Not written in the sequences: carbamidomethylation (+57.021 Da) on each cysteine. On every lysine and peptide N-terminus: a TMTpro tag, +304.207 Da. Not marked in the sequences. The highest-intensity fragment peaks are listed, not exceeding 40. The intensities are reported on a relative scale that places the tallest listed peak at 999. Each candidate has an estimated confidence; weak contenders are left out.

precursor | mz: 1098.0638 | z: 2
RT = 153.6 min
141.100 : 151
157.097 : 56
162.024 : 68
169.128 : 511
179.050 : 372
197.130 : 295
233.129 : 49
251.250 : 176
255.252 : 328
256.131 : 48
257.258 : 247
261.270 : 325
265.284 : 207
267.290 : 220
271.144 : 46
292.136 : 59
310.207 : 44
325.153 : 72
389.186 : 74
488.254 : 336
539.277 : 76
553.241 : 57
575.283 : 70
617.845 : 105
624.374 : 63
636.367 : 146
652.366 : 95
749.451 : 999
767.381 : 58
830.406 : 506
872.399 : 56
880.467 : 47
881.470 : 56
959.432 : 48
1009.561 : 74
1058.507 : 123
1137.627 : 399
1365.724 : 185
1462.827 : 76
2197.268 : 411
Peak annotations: 179.050 is y1 +C, 292.136 is y2 +I, 488.254 is y4 +PV, 575.283 is y5 +S, 830.406 is y8 +PAS, 1058.507 is y10 +PM, 636.367 is b3 +VMT, 749.451 is b4 +I, 1009.561 is b6 +PY, 1137.627 is b7 +Q, 1365.724 is b9 +PM, 197.130 is int(PV), 256.131 is int(PAS)
Candidates, best first:
- VMTIPYQPMPASSPVIC | 99%
Chemical formula: C92[13C]7H160N20[15N]2O27S3
Monoisotopic mass: 2194.1161 Da
Precursor mass error: -1.4 ppm
Explained intensity: 49%
Backbone bonds with an ion: 9 of 16
From protein: Poly(rC)-binding protein 1 (Pcbp1, G3HXL1)
Taxon: Cricetulus griseus
Observed mass: 2194.113 Da
Termini: one end was not made by the enzyme

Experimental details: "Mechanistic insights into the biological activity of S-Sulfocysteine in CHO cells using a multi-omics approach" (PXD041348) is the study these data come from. The sample comes from Cricetulus griseus. The sample: run type: fraction series; strain: CHO-K1 GS; material: cells; extract: tryptic peptides, high pH reversed-phase fraction; fraction: fraction 4. Proteins were cut into peptides with trypsin. Measured on timsTOF Pro.